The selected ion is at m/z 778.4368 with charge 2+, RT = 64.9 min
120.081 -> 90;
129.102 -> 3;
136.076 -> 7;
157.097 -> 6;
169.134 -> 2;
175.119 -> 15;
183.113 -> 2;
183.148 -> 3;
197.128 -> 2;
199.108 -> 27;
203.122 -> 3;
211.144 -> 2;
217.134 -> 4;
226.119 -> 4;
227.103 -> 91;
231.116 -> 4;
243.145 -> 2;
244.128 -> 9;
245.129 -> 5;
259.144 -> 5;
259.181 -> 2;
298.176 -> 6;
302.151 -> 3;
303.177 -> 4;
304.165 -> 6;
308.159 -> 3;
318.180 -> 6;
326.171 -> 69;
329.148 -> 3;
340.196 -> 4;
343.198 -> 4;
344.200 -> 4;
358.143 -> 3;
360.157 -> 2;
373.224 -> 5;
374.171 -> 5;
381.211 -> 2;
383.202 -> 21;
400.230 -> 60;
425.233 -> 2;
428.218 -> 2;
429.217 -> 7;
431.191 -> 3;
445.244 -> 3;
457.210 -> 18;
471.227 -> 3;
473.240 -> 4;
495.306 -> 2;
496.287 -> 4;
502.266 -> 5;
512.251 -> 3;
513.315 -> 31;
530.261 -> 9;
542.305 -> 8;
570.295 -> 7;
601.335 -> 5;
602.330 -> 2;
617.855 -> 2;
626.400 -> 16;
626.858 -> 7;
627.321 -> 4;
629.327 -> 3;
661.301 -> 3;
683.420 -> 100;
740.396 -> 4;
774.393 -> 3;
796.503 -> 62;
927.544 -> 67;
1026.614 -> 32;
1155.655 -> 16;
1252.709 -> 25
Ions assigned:
* 175.119 = y_1 +R
* 303.177 = y_3 +GA
* 400.230 = y_4 +P
* 513.315 = y_5 +L
* 626.400 = y_6 +I
* 683.420 = y_7 +G
* 796.503 = y_8 +L
* 927.544 = y_9 +M
* 1026.614 = y_10 +V
* 1155.655 = y_11 +E
* 1252.709 = y_12 +P
* 626.858 = y_12 2+
* 157.097 = b_2 +VG
* 304.165 = b_3 +F
* 530.261 = b_5 +PE
* 629.327 = b_6 +V
* 496.287 = y_5-NH3
* 617.855 = y_12-H2O 2+
* 512.251 = b_5-H2O
* 129.102 = a_2
* 502.266 = a_5
* 601.335 = a_6
* 183.148 = internal LP-CO
* 199.108 = internal PE-CO
* 203.122 = internal VM-CO
* 211.144 = internal LP
* 217.134 = internal FP-CO
* 226.119 = internal PGA
* 227.103 = internal PE
* 231.116 = internal VM
* 245.129 = internal FP
* 302.151 = internal GFP
* 308.159 = internal PEV-H2O
* 326.171 = internal PEV
* 344.200 = internal VML
* 360.157 = internal EVM
* 374.171 = internal FPE
* 431.191 = internal GFPE
* 457.210 = internal PEVM
* 473.240 = internal FPEV
* 570.295 = internal PEVML
* 627.321 = internal PEVMLG
* 120.081 = imm. F
Call: VGFPEVMLGILPGAR
Reliability: 99%
Elemental formula: C72H118N18O18S
Precursor mass error: -0.1 ppm
Explained intensity: 87%
Bonds covered: 12 of 14
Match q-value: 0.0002
Protein match: Peroxisomal bifunctional enzyme (Ehhadh, Q9DBM2)
Species: Mus musculus
Measured neutral mass: 1554.859 Da
Order taken from the database: V1-G2, G13-A14

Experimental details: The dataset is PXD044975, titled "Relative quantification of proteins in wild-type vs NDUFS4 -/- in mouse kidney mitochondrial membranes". The sample is from Mus musculus. The study examines how loss of complex I subunit NDUFS4, in a mouse model of Leigh syndrome, affects complex I structure, assembly and function. This dataset gives label-free relative quantification of proteins in kidney mitochondrial membranes from wild-type and ndufs4 knockout littermates, with repeated injections of one sample per genotype. Sample conditions: material: kidney mitochondrial membranes; genotype: wild type; health: healthy; time: age 4-5 weeks. The enzyme used for digestion was trypsin. Spectra from Q Exactive HF, fragmentation method HCD.